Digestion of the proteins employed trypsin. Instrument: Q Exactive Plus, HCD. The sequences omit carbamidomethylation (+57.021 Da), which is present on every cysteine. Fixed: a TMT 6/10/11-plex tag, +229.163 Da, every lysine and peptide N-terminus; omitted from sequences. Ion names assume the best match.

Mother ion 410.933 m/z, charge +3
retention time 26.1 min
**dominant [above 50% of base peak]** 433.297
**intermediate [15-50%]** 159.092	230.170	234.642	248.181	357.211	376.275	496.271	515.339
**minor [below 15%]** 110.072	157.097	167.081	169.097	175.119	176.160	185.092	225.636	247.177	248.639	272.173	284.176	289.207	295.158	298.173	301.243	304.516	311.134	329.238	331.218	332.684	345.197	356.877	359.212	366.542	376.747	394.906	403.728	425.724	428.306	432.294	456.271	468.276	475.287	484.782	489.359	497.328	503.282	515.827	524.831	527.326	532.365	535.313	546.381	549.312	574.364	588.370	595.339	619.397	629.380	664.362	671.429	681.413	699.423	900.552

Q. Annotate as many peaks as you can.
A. y2 433.297 | b3 515.339 | y1 376.275 | whole tag 230.170 | b5-H2O 681.413 | b5 699.423 | b2 428.306 | y3 532.365 | b1 329.238 | b3-H2O 497.328 | y4 619.397 | a5 671.429 | a1 301.243

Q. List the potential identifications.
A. VVSPSVGK [99%]

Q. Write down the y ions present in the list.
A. y1, y2, y3 and y4.